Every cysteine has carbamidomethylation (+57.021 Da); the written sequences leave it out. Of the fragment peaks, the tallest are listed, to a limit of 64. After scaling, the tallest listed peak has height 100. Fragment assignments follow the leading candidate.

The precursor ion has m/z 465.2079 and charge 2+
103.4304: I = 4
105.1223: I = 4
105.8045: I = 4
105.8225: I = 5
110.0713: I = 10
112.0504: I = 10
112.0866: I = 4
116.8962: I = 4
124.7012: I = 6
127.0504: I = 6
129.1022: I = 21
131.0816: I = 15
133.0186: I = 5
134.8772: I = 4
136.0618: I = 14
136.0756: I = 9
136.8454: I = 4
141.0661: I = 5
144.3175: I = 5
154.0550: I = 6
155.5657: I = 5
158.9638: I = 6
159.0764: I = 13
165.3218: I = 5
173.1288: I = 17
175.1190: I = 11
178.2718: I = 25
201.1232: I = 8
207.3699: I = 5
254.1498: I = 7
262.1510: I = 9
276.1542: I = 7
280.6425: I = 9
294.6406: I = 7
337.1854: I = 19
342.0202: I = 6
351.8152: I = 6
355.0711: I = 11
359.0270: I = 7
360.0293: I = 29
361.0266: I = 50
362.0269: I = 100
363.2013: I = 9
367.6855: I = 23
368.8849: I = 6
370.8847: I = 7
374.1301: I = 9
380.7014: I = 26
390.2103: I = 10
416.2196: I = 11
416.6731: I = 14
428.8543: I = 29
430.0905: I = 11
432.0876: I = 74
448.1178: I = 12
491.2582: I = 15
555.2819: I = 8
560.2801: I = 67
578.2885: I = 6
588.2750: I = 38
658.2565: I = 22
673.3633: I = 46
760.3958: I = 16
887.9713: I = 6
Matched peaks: {"imm. R-NH3": 112.0866, "a2": 131.0816, "b2-H2O": 141.0661, "b2": 159.0764, "y1": 175.1190, "b3-H2O": 254.1498, "y2": 262.1510, "y5-H3PO4²⁺": 280.6425, "y6-H3PO4²⁺": 337.1854, "y3": 363.2013, "y7-H3PO4²⁺": 380.7014, "parent-H3PO4²⁺": 416.2196, "y4": 491.2582, "y5-H3PO4": 560.2801, "y5": 658.2565, "y6-H3PO4": 673.3633, "y7-H3PO4": 760.3958}
Possible sequences:
1. ASIS[Phospho]QTSR, almost certain
Modified residues: phosphorylation on S4 | Monoisotopic mass: 928.4015 Da | Error: -0.3 ppm | Share of listed intensity explained: 31% | Bonds covered: 6 of 7 | Measured neutral mass: 928.401 Da

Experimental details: Species in the dataset: Saccharomyces cerevisiae and Homo sapiens. These spectra were measured on Orbitrap Fusion Lumos.